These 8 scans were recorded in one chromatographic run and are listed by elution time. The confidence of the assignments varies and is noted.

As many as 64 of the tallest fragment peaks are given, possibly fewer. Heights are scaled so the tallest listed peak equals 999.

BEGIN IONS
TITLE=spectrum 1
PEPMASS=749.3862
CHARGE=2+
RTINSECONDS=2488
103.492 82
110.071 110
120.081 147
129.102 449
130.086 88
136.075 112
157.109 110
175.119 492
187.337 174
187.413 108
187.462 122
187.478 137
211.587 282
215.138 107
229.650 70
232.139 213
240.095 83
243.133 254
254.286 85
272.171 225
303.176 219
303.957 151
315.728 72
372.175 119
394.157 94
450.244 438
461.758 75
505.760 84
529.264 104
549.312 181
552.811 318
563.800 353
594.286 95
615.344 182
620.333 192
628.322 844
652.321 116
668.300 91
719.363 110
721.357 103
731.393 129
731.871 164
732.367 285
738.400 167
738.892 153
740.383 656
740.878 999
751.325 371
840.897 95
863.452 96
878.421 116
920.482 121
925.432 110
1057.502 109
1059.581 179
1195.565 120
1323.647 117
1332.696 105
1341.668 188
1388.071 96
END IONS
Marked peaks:
- 175.119: y1
- 232.139: y2
- 303.176: y3
- 450.244: y4
- 549.312: y5
- 920.482: y9
- 552.811: y11^2
- 628.322: y12^2
- 243.133: b2
- 394.157: b3
- 878.421: b8
- 1323.647: b13
- 157.109: y1-18
- 215.138: a2
- 740.383: prec-18^2
- 740.878: prec-17^2
- 120.081: imm F
Potential peptides:
1. IEEALGDKAVFAGR with a sodium ion in place of a proton (+21.982 Da) (unlocalised): fairly confident

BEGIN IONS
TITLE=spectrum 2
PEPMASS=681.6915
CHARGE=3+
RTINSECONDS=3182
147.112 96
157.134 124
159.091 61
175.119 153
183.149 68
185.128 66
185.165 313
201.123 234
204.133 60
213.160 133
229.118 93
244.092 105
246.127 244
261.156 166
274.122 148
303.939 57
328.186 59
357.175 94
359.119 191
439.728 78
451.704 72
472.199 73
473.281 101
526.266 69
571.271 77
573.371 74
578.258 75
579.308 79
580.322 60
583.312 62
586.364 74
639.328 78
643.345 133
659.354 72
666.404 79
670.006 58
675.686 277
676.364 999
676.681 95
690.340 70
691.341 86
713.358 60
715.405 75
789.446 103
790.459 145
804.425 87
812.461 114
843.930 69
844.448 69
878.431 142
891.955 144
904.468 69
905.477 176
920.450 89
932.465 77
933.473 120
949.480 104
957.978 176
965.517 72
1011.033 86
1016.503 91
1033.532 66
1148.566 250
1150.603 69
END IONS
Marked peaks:
- 147.112: y1
- 204.133: y2
- 261.156: y3
- 573.371: y6
- 583.312: y11^2
- 643.345: y17^3
- 229.118: b2
- 357.175: b3
- 439.728: b7^2
- 891.955: b15^2
- 201.123: a2
- 675.686: prec-18^3
Potential peptides:
1. DLQHRLDEAEQLALKGGK, carrying a sodium ion in place of a proton (+21.982 Da) at an undetermined site: doubtful
2. DLQHRLDEAEQIALKGGK with a sodium ion in place of a proton (+21.982 Da); the site is not settled: doubtful
The sequence fits with Ile and with Leu.

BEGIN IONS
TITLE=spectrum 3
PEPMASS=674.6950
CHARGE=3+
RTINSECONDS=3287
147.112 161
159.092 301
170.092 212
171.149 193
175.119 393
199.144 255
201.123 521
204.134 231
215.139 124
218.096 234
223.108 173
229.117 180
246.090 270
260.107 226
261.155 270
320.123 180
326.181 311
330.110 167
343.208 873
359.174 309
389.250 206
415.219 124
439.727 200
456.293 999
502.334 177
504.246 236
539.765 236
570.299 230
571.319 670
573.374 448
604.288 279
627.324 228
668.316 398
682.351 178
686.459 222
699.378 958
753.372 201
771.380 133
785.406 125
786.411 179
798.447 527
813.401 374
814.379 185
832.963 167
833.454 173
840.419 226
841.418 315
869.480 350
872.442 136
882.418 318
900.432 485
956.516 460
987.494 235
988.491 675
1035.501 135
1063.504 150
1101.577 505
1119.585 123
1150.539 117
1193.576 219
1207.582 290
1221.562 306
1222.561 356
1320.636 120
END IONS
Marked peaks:
- 147.112: y1
- 204.134: y2
- 261.155: y3
- 389.250: y4
- 502.334: y5
- 573.374: y6
- 686.459: y7
- 832.963: y15^2
- 229.117: b2
- 439.727: b7^2
- 504.246: b8^2
- 539.765: b9^2
- 1207.582: b10
- 604.288: b10^2
- 668.316: b11^2
- 872.442: b15-17^2
- 201.123: a2
Potential peptides:
1. DLQHRLDEAEQLALKGGK isolated at M+1: fairly confident

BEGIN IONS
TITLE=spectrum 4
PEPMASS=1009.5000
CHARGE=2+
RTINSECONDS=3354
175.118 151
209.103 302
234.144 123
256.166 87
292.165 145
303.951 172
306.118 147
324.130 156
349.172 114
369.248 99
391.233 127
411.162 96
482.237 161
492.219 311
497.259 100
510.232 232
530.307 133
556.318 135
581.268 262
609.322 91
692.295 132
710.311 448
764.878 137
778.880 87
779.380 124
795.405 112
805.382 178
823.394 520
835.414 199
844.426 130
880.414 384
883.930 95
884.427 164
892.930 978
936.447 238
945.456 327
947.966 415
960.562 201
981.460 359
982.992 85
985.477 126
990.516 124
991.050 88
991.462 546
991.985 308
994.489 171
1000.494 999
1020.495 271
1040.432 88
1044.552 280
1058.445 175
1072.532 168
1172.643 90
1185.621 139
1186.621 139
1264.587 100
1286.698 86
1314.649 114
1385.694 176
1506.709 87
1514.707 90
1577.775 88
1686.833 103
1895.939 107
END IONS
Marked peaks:
- 234.144: y2
- 349.172: y3
- 609.322: y5
- 1058.445: y9
- 292.165: b2
- 391.233: b3
- 960.562: b9
- 778.880: b14^2
- 835.414: b15^2
- 892.930: b16^2
- 936.447: b17^2
- 1040.432: y9-18
- 805.382: y15-18^2
- 1264.587: b12-17
- 883.930: b16-18^2
- 884.427: b16-17^2
- 1000.494: prec-18^2
- 779.380: b14^2 13C
Potential peptides:
1. YKVLNASAIPEGQFIDSK plus a calcium ion in place of two protons (+37.947 Da), site not determined: fairly confident

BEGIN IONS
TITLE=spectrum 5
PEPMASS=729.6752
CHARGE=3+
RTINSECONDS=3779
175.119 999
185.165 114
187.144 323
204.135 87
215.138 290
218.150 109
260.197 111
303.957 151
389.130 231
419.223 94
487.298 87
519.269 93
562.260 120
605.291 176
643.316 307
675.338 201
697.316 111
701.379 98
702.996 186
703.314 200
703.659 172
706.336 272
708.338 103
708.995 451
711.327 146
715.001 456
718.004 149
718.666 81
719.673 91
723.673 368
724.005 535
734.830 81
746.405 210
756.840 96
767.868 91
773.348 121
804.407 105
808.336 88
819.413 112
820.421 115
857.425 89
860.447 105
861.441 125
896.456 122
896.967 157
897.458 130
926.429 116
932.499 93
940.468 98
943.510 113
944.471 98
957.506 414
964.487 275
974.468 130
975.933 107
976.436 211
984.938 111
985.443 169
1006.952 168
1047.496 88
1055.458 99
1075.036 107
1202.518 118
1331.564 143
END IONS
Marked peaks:
- 175.119: y1
- 562.260: y5
- 675.338: y6
- 1202.518: y11
- 643.316: b7
- 756.840: b16^2
- 1006.952: b21^2
- 723.673: prec-18^3
- 724.005: prec-17^3
Potential peptides:
1. RGTGGVDTAAVGAVFDISNADR plus a calcium ion in place of two protons (+37.947 Da), site not determined: tentative

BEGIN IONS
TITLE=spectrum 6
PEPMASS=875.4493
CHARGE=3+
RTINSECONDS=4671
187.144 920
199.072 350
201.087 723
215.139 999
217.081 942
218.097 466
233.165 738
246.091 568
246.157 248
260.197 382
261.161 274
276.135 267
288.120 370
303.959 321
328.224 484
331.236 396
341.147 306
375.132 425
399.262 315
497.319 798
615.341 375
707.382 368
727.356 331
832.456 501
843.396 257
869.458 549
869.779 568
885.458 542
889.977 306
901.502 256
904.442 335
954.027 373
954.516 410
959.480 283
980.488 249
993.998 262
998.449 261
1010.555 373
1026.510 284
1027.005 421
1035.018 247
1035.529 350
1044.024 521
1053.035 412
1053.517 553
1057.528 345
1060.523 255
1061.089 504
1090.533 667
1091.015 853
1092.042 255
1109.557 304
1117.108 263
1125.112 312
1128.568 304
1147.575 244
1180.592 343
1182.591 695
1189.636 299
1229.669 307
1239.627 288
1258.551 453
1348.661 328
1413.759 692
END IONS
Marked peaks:
- 260.197: y2
- 331.236: y3
- 901.502: y8
- 832.456: y14^2
- 889.977: y15^2
- 954.027: y16^2
- 1010.555: y17^2
- 1061.089: y18^2
- 1125.112: y19^2
- 1189.636: y20^2
- 246.091: b2
- 375.132: b3
- 1026.510: b17^2
- 1090.533: b18^2
- 1182.591: b20^2
- 218.097: a2
- 869.458: prec-17^3
- 1027.005: b17^2 13C
Potential peptides:
1. NMEQTIKDLQHRLDEAEQIALK isolated at M+1: leaning
2. NMEQ[+0.9840]TIKDLQHRLDEAEQIALK: doubtful

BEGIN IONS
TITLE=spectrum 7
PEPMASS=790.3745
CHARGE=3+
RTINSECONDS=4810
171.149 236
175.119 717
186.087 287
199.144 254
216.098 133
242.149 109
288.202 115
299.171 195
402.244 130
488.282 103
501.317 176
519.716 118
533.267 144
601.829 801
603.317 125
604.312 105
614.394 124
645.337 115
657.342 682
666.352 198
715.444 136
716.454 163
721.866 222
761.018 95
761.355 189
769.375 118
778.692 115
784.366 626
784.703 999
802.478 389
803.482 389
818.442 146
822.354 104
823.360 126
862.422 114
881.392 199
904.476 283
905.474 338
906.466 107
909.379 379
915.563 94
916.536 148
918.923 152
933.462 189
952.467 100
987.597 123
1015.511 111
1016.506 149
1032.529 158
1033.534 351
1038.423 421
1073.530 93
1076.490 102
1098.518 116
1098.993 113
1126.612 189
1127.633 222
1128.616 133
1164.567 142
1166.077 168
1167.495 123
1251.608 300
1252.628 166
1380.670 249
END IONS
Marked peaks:
- 175.119: y1
- 533.267: y4
- 862.422: y7
- 933.462: y8
- 601.829: y10^2
- 666.352: y11^2
- 186.087: b2
- 299.171: b3
- 909.379: b8
- 1038.423: b9
- 918.923: b16^2
- 657.342: y11-18^2
- 721.866: y12-18^2
- 784.366: prec-18^3
- 784.703: prec-17^3
Potential peptides:
1. ANLMQAEIEELRASLEQTER and a calcium ion in place of two protons (+37.947 Da), position not fixed by the fragments: tentative

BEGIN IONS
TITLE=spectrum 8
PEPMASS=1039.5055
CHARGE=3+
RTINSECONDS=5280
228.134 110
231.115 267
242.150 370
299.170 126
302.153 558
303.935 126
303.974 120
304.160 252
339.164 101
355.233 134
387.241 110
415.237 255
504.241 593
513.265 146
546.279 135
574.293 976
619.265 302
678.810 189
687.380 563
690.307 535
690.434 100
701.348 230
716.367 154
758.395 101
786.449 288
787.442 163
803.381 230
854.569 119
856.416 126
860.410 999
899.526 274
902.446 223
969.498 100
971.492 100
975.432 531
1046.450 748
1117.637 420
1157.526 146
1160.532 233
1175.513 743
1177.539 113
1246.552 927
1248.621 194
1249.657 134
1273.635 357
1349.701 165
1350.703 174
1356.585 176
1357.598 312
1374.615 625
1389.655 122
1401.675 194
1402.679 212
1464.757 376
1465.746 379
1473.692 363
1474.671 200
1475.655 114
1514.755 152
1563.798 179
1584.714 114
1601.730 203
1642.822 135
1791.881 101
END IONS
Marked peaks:
- 304.160: y2
- 504.241: y4
- 619.265: y5
- 690.307: y6
- 860.410: y8
- 975.432: y9
- 1175.513: y11
- 1246.552: y12
- 1374.615: y13
- 1473.692: y14
- 1601.730: y15
- 231.115: b2
- 302.153: b3
- 415.237: b4
- 546.279: b5
- 803.381: b7
- 1160.532: b10
- 1273.635: b11
- 1401.675: b12
- 701.348: b12^2
- 1514.755: b13
- 1642.822: b14
- 1157.526: y11-18
- 1356.585: y13-18
- 1357.598: y13-17
- 678.810: y13-18^2
- 1584.714: y15-17
- 969.498: y18-18^2
- 387.241: a4
- 228.134: int(QV)
- 242.150: int(LQ)
- 299.170: int(VQA)
- 355.233: int(LQL)
- 1402.679: b12 13C
Potential peptides:
1. MVALMQEKNDLQLQVQAEADGLADAEER isolated at M+1: fairly confident

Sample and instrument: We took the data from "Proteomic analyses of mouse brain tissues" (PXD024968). Sample from Mus musculus. enzyme=trypsin. The instrument in this experiment was Q Exactive HF; ions were fragmented by HCD.